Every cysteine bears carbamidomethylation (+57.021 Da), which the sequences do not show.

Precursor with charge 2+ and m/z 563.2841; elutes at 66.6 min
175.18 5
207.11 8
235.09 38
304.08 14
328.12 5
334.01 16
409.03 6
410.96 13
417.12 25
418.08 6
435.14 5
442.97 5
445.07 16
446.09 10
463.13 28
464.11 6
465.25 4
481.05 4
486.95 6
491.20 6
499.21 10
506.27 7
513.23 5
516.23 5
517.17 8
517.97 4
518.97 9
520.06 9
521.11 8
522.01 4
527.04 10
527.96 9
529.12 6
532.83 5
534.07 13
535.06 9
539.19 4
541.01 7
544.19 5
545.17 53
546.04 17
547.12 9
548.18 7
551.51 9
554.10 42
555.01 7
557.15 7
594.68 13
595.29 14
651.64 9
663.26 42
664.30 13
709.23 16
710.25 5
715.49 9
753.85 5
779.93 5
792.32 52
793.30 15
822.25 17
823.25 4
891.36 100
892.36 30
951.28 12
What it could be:
#1 AM(+31.99)VEVFLER (confidence 0.90)
Modified residues: dioxidation on M2
Error: +0.0 ppm
Intensity explained: 59%
Bond coverage: 6 of 8
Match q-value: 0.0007
Neutral mass: 1124.554 Da
Order not fixed by the main ion series: A1-M2, V5-F6
Fragment annotation:
304.08: y2+
417.12: y3+
663.26: y5+
792.32: y6+
891.36: y7+
235.09: b2+
334.01: b3+
463.13: b4+
709.23: b6+
822.25: b7+
951.28: b8+
445.07: b4-H2O+
544.19: b5-H2O+
207.11: a2+
435.14: a4+
554.10: parent-H2O++
418.08: y3+ iso1
464.11: b4+ iso1
664.30: y5+ iso1
710.25: b6+ iso1
793.30: y6+ iso1
823.25: b7+ iso1
892.36: y7+ iso1

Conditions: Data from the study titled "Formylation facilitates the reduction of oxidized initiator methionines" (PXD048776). The analysed material came from Escherichia coli. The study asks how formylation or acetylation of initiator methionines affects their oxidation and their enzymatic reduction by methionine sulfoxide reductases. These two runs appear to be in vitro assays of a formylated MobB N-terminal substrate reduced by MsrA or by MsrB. Sample conditions: method: C18 nanoLC, Orbitrap Fusion Lumos, positive mode, DDA CID. Enzyme used for proteolysis: trypsin. The fragmentation method was CID. Fragment m/z values are accurate only to about 0.5.